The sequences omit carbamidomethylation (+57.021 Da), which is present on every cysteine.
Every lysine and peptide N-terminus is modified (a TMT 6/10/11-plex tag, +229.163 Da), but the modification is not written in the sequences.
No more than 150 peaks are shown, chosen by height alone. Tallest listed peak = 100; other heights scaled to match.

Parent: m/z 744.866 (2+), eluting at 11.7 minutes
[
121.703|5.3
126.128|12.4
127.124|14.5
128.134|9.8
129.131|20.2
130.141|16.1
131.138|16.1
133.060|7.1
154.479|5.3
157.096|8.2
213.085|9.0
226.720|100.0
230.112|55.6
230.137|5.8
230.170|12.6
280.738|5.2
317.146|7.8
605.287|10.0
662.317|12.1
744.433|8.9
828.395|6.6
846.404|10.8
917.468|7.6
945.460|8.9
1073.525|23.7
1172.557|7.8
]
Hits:
1. SCQGPSVQVSPN: 0.99
Mods: only the fixed ones | Formula: C58[13C]4H102N17[15N]O22S | Calculated monoisotopic mass: 1487.7241 Da | Share of listed intensity explained: 66% | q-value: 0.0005 | Observed mass: 1487.717 Da | Peptide ends: one end was not made by the enzyme | Order not fixed by the main ion series: S1-Q3, P5-S6
Fragment annotation: reporter ion = 126.13, reporter ion = 127.12, reporter ion = 128.13, reporter ion = 129.13, reporter ion = 130.14, reporter ion = 131.14, y1 = 133.06, y2-NH3 = 213.09, y2 = 230.11, intact tag = 230.17, y3 = 317.15, b3 = 605.29, b4 = 662.32, b6-H2O = 828.40, b6 = 846.40, a7 = 917.47, b7 = 945.46, b8 = 1073.53, b9 = 1172.56

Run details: Organism: Arabidopsis thaliana. Enzyme used for proteolysis: trypsin. MS2 spectra: HCD, acquired on Q Exactive.